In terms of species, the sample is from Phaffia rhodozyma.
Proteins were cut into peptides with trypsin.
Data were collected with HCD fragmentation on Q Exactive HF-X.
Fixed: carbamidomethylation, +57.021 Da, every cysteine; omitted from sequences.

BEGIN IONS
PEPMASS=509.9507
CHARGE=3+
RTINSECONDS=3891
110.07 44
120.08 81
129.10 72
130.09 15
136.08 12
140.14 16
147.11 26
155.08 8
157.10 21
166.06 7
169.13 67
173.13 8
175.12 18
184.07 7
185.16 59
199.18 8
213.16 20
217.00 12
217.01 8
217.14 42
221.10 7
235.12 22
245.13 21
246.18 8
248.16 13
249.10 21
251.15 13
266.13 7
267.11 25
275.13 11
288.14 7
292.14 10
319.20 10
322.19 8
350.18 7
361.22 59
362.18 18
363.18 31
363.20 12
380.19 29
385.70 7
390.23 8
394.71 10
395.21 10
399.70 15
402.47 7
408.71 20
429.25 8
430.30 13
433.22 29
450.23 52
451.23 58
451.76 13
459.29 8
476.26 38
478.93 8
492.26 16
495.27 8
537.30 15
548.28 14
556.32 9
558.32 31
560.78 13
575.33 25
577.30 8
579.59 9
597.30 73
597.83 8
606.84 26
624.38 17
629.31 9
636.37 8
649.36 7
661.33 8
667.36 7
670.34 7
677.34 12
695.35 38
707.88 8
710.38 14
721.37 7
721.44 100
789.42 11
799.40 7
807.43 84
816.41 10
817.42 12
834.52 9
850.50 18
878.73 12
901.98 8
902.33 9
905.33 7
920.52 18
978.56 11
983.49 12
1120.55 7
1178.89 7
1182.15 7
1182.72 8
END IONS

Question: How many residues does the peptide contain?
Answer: 14 residues in total.

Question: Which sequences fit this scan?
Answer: LMAPHQTLVFAATK
P(correct): 99%
Lower-ranked matches: none found

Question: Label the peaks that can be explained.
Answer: 147.11 is y1 +K, 248.16 is y2 +T, 319.20 is y3 +A, 390.23 is y4 +A, 537.30 is y5 +F, 636.37 is y6 +V, 850.50 is y8 +TL, 978.56 is y9 +Q, 558.32 is y10^2+ +H, 606.84 is y11^2+ +P, 707.88 is y13^2+ +MA, 245.13 is b2 +LM, 129.10 is y1-H2O, 130.09 is y1-NH3, 597.83 is y11-H2O^2+, 395.21 is b4-H2O, 217.14 is a2, 363.18 is internal PHQ, 577.30 is internal PHQTL, 110.07 is imm. H, 120.08 is imm. F

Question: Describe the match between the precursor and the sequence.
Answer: Error +1.5 ppm vs. calculated m/z 509.9499.